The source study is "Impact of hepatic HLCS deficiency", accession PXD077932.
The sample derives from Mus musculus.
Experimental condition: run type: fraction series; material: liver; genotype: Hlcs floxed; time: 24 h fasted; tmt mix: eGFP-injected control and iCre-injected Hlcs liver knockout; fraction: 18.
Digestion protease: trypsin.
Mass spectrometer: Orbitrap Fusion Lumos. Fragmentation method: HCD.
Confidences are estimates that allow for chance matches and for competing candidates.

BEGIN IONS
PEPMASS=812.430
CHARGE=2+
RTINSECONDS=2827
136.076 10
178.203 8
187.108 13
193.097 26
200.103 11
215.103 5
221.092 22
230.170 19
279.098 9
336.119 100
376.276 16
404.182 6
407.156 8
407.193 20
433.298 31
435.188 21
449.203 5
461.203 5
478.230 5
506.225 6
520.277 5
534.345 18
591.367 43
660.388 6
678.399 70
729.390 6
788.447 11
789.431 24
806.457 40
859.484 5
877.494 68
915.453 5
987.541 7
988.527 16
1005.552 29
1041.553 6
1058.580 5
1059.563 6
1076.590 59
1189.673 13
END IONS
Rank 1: GYDVIAQAQSGTGK(tmt), probability 99%
PTMs: a TMT 6/10/11-plex tag on K14; Elemental formula: C67[13C]4H115N18[15N]O24; Calculated mass: 1622.8467 Da; Matched intensity: 92%
Labelled peaks: {"b3": 336.12, "y5": 678.40, "y7": 877.49, "y9": 1076.59, "y4": 591.37, "y6": 806.46, "y2": 433.30, "y8": 1005.55, "a2": 193.10, "y6-NH3": 789.43, "b2": 221.09, "b4": 435.19, "a4": 407.19, "whole tag": 230.17, "y3": 534.35, "y8-NH3": 988.53, "y1": 376.28, "internal-DV-CO": 187.11, "y10": 1189.67, "internal-AQ": 200.10, "y6-H2O": 788.45, "imm(Y)": 136.08, "internal-YD": 279.10, "y8-H2O": 987.54, "y9-NH3": 1059.56, "y5-H2O": 660.39, "y9-H2O": 1058.58, "internal-DV": 215.10, "y7-H2O": 859.48}